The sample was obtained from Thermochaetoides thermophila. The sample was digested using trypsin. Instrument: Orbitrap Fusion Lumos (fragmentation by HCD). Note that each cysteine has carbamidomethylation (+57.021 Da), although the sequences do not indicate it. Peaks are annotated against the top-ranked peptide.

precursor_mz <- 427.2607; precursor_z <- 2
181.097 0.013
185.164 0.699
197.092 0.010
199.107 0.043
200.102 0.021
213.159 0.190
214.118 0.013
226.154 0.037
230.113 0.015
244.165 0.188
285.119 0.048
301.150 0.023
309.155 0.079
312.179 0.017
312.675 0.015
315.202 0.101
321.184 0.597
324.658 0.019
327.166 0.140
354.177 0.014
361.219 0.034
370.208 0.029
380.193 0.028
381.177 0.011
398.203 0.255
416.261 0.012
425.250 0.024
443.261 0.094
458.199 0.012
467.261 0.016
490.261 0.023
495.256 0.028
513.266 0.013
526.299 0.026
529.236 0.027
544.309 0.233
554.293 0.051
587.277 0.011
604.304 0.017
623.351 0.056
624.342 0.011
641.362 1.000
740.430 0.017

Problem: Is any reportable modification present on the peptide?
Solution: No, there is none to report.

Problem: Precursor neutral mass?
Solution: 852.507 Da, i.e. (m/z − 1.00728) × 2.

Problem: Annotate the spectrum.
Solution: 244.165 y2, 315.202 y3, 443.261 y4, 544.309 y5, 641.362 y6, 321.184 y6^2, 740.430 y7, 213.159 b2, 226.154 y2-H2O, 425.250 y4-H2O, 526.299 y5-H2O, 623.351 y6-H2O, 312.179 y6-H2O^2, 312.675 y6-NH3^2, 185.164 a2, 181.097 int(PT-H2O), 199.107 int(PT), 200.102 int(QA), 230.113 int(TQ), 301.150 int(TQA), 309.155 int(PTQ-H2O), 327.166 int(PTQ), 398.203 int(PTQA), 495.256 int(PTQAP)

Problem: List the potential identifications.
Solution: IVPTQAPK (confidence 99%)

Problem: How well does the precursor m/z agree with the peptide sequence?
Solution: Theoretical m/z = 427.2607, thus error = -0.1 ppm.

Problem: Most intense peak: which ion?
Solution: What appears at m/z 641.362 is y6, namely the last 6 residues (PTQAPK), charge 1+.

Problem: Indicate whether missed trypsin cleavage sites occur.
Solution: None present.